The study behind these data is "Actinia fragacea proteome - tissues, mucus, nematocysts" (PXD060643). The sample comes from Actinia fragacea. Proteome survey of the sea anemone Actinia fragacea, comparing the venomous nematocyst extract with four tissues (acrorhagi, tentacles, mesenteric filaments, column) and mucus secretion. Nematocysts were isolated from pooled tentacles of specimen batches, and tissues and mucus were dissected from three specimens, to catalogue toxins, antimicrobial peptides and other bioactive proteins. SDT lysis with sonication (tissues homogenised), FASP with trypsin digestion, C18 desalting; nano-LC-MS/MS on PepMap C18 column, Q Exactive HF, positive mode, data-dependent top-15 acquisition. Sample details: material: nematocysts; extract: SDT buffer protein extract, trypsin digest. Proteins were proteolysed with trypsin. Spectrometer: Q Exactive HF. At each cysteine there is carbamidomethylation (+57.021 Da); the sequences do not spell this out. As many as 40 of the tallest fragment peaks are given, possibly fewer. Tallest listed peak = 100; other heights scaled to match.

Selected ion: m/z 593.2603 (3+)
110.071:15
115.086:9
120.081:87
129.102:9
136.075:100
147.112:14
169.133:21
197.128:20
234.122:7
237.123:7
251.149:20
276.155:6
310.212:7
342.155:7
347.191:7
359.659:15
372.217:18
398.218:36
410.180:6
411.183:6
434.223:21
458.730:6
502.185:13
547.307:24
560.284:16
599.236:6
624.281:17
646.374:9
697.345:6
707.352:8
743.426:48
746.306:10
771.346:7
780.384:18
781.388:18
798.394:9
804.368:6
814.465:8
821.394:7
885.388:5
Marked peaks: 147.112 = y(1), 624.281 = y(5), 771.346 = y(6), 885.388 = y(7), 342.155 = b(3), 502.185 = b(4), 599.236 = b(5), 746.306 = b(6), 129.102 = y(1)-18, 560.284 = y(5)-64, 707.352 = y(6)-64, 821.394 = y(7)-64, 110.071 = H immonium, 120.081 = F immonium
Likeliest peptide: FGHCPFFNFGCM(+15.99)LK - 0.99
PTMs: oxidation on M12
Elemental formula: C82H112N20O19S3
Monoisotopic mass: 1776.7575 Da
Mass error: +0.9 ppm
Intensity explained: 33%
Cleavages seen: 8 of 13
Probably co-isolated: IHFPMATYAPVISAEK, 3+, precursor 592.31. Ions: 251.149 = b(2), 276.155 = y(2), 347.191 = y(3), 398.218 = b(3), 434.223 = y(4), 547.307 = y(5), 646.374 = y(6), 697.345 = b(6), 743.426 = y(7), 798.394 = b(7), 814.465 = y(8)